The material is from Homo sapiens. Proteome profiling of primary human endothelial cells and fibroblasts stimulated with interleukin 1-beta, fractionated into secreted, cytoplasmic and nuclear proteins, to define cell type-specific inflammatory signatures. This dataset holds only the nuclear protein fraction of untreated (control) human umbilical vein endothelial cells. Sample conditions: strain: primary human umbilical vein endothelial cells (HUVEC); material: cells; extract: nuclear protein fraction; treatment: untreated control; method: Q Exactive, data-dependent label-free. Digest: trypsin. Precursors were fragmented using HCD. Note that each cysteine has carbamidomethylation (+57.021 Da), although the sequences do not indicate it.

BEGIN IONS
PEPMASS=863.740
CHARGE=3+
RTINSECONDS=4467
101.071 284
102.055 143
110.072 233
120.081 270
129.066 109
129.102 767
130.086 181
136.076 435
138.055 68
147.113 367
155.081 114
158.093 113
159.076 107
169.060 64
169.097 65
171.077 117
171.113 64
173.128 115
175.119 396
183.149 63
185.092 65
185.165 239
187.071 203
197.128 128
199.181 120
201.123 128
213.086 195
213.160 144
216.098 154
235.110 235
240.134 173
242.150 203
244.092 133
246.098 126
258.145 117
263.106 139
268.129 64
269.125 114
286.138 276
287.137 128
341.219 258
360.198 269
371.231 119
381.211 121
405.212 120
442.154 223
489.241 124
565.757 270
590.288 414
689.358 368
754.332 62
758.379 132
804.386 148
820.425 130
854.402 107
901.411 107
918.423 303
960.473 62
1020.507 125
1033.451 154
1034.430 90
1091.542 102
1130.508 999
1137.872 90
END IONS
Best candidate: EGVILTNESAASTGQPDNDVTEGQR picked at isotope +1 (0.75); EGVILTN(deam)ESAASTGQPDNDVTEGQR (0.10); something else (0.15)
The extra dalton could be deamidation or an isotope peak.
Source protein: RNA cytosine C(5)-methyltransferase NSUN2 (NSUN2, Q08J23)
Protein positions: 713-737
Precursor neutral mass: 2588.198 Da (M+1 peak)
Labelled peaks under the best match:
* 175.12 = y1
* 360.20 = y3
* 489.24 = y4
* 590.29 = y5
* 689.36 = y6
* 804.39 = y7
* 918.42 = y8
* 1033.45 = y9
* 1130.51 = y10
* 565.76 = y10 2+
* 187.07 = b2
* 286.14 = b3
* 158.09 = y1-NH3
* 287.14 = y5-NH3 2+
* 169.06 = b2-H2O
* 268.13 = b3-H2O
* 381.21 = b4-H2O
* 102.06 = a1
* 159.08 = a2
* 258.15 = a3
* 173.13 = internal-VT-CO
* 185.09 = internal-PD-CO
* 185.17 = internal-VI-CO
* 201.12 = internal-VT
* 213.09 = internal-PD
* 213.16 = internal-VI
* 216.10 = internal-TN
* 244.09 = internal-NE
* 442.15 = internal-PDND
* 101.07 = imm(Q)